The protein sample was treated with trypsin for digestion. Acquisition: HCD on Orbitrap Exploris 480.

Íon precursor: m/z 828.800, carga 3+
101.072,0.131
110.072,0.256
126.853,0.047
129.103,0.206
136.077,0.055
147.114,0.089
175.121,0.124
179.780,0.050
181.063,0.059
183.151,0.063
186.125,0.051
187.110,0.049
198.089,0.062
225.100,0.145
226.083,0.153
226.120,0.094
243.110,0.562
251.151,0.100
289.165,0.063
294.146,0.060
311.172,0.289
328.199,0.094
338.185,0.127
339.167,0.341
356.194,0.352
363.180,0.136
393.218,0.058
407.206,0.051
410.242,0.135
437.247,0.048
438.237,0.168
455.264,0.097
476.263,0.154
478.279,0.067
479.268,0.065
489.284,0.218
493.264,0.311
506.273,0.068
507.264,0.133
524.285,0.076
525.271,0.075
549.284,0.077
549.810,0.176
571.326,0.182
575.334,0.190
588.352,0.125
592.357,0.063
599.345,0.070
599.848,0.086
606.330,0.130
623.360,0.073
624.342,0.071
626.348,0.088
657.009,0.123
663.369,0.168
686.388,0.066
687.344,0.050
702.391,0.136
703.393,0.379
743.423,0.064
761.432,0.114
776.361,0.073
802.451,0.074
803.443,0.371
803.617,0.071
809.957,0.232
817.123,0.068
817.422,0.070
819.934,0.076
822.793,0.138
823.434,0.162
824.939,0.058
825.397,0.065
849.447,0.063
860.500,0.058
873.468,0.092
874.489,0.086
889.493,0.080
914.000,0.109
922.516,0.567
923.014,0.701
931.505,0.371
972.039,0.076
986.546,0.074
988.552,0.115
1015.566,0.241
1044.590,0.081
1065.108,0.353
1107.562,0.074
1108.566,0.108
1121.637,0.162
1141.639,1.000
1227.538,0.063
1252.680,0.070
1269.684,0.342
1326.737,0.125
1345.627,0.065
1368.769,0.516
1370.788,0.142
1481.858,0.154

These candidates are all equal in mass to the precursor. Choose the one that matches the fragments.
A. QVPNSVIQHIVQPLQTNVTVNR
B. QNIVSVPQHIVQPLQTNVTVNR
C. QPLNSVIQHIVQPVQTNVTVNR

Candidate B.

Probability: 0.99
Assigned peaks:
101.072 a1
110.072 H immonium
175.121 y1
187.110 internal VS
225.100 b2-H2O
226.083 b2-NH3
226.120 internal PQ
243.110 b2
251.151 internal HI
289.165 y2
328.199 a3
338.185 b3-H2O
339.167 b3-NH3
356.194 b3
363.180 internal PQH
393.218 y7-H2O²⁺
437.247 b4-H2O
438.237 b4-NH3
455.264 b4
476.263 internal PQHI
478.279 internal QHIV
489.284 y4
493.264 b9-H2O²⁺
524.285 b5-H2O
525.271 b5-NH3
549.810 b10-H2O²⁺
571.326 y10²⁺
575.334 internal PQHIV
588.352 y5
599.345 b11-H2O²⁺
599.848 b11-NH3²⁺
623.360 b6-H2O
624.342 b6-NH3
626.348 y11-H2O²⁺
663.369 b12-H2O²⁺
702.391 y6
703.393 internal PQHIVQ
803.443 y7
809.957 y14²⁺
822.793 precursor-H2O³⁺
849.447 b8-NH3
914.000 y16-NH3²⁺
922.516 y16²⁺
923.014 y16²⁺+i
931.505 y8
972.039 y17²⁺
1015.566 y18²⁺
1044.590 y9
1065.108 y19²⁺
1121.637 y20²⁺
1141.639 y10
1252.680 y11-NH3
1269.684 y11
1326.737 b12-NH3
1368.769 y12
1481.858 y13